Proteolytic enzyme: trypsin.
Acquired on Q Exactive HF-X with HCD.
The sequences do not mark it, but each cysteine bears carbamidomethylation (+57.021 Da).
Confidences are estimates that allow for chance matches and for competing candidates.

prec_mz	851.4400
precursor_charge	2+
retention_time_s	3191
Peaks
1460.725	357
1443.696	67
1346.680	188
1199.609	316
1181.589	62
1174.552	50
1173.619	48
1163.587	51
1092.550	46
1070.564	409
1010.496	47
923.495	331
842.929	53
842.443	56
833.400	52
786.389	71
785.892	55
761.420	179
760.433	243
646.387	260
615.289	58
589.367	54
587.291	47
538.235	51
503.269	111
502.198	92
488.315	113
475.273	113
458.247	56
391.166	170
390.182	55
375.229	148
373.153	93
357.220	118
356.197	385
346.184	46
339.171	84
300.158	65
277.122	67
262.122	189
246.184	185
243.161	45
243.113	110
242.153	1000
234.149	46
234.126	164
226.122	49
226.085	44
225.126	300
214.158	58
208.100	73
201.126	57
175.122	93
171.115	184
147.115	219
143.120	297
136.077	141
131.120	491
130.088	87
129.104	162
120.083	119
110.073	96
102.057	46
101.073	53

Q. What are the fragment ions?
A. {"147.115": "y1 +K", "246.184": "y2 +V", "375.229": "y3 +E", "488.315": "y4 +I", "589.367": "y5 +T", "646.387": "y6 +G", "760.433": "y7 +N", "923.495": "y8 +Y", "1070.564": "y9 +F", "1199.609": "y10 +E", "1346.680": "y11 +F", "1460.725": "y12 +N", "242.153": "b2 +LQ", "356.197": "b3 +N", "503.269": "b4 +F", "129.104": "y1-H2O", "130.088": "y1-NH3", "357.220": "y3-H2O", "1181.589": "y10-H2O", "1443.696": "y12-NH3", "785.892": "y13-H2O++", "786.389": "y13-NH3++", "225.126": "b2-NH3", "339.171": "b3-NH3", "615.289": "b5-NH3", "214.158": "a2", "475.273": "a4", "842.929": "parent-NH3++", "234.126": "int(NF-CO)", "243.113": "int(QN)", "262.122": "int(NF)", "277.122": "int(FE)", "373.153": "int(NFE-H2O)", "390.182": "int(QNF)", "391.166": "int(NFE)", "538.235": "int(NFEF)", "101.073": "imm(Q)", "102.057": "imm(E)", "120.083": "imm(F)", "136.077": "imm(Y)"}

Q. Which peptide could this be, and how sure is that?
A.
- LQNFEFYNGTIEVK	high, 99%

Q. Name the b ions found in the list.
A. b2, b3 and b4.

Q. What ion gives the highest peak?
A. The peak at m/z 242.153 is the ion b2, which here means the first 2 residues (LQ), charge 1+.